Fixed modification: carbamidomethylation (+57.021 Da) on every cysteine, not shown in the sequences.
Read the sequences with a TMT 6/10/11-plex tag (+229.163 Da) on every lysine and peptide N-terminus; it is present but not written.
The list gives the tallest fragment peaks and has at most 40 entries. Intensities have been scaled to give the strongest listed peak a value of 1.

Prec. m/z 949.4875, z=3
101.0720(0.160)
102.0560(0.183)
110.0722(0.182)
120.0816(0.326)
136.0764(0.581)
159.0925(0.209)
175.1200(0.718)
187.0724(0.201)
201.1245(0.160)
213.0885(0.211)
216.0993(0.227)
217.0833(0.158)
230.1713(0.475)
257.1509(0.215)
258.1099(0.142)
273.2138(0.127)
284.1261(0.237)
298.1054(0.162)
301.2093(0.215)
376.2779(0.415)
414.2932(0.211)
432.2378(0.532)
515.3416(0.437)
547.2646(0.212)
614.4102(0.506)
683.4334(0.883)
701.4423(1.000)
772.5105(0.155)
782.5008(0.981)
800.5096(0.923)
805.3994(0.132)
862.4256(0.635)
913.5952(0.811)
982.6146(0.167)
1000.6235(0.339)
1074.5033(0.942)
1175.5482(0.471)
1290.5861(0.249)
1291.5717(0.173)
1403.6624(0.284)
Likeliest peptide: ALTVSVLSQEGELDTPDAMIDAWR 0.99
Modified residues: only the fixed ones; Formula: C121[13C]4H201N30[15N]O42S; Precursor error: +1.3 ppm; Cleavages seen: 16 of 23; Species: Cupriavidus necator; Precursor neutral mass: 2845.441 Da
Annotation: 101.0720 is Q immonium | 102.0560 is E immonium | 159.0925 is W immonium | 175.1200 is y1 | 187.0724 is internal EG | 201.1245 is internal TV | 213.0885 is internal PD | 216.0993 is internal SQ | 217.0833 is internal DT | 230.1713 is cleaved tag | 258.1099 is internal QE | 273.2138 is a1 | 284.1261 is internal PDA | 301.2093 is b1 | 414.2932 is b2 | 432.2378 is y3 | 515.3416 is b3 | 547.2646 is y4 | 614.4102 is b4 | 683.4334 is b5-H2O | 701.4423 is b5 | 782.5008 is b6-H2O | 800.5096 is b6 | 862.4256 is y7 | 913.5952 is b7 | 982.6146 is b8-H2O | 1000.6235 is b8 | 1074.5033 is y9 | 1175.5482 is y10 | 1290.5861 is y11 | 1403.6624 is y12

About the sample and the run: The sample material stems from Cupriavidus necator H16. Proteins were proteolysed with trypsin. Instrument of acquisition: Q Exactive. Charge deconvolution was applied to those fragments whose charge was readable.